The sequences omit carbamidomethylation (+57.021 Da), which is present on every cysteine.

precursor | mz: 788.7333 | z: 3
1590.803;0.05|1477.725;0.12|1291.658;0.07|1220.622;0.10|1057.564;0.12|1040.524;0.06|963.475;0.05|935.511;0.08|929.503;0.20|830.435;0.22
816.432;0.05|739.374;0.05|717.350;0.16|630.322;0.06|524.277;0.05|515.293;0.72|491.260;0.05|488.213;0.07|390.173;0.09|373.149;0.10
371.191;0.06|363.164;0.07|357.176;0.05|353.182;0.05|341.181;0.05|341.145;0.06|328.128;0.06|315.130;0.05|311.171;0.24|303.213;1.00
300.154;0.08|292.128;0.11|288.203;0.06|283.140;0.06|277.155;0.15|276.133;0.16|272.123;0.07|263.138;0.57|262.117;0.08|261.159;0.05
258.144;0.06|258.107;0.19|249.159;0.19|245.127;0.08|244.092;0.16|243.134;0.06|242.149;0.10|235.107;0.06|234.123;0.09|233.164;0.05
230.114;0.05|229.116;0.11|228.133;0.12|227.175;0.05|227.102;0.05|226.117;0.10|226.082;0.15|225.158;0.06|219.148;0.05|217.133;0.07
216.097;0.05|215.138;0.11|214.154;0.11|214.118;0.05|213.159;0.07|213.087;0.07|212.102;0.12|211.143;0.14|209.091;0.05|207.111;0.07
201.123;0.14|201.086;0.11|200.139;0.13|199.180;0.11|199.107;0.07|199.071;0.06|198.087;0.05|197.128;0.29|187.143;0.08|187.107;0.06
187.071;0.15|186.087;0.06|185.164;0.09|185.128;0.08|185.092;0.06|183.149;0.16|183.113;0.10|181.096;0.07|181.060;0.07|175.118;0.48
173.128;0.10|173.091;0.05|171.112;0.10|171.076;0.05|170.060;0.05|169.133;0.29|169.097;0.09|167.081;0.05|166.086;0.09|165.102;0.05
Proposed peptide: AAENFQLLGEAYQVLSDPDKR [0.99]
Molecular formula: C104H162N28O35
Calculated monoisotopic mass: 2363.1757 Da
Precursor error: +1.0 ppm
Explained intensity: 35%
Bond coverage: 13 of 20
Measured neutral mass: 2363.178 Da
Residues the ladder does not order: A1-E3, N4-L7, G9-E10, P18-D19
Assignments:
- 175.118: y(1)+
- 258.107: internal GEA
- 272.123: b(3)+
- 300.154: internal LGE
- 303.213: y(2)+
- 315.130: internal AEN
- 341.181: internal PDK
- 363.164: internal AYQ
- 371.191: internal LGEA
- 390.173: internal NFQ
- 515.293: y(4)+
- 630.322: y(5)+
- 717.350: y(6)+
- 739.374: y(13)++
- 830.435: y(7)+
- 929.503: y(8)+
- 1040.524: y(9)-NH3+
- 1057.564: y(9)+
- 1220.622: y(10)+
- 1291.658: y(11)+
- 1477.725: y(13)+
- 1590.803: y(14)+

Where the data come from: Digestion: trypsin. The peptide ions were fragmented by HCD.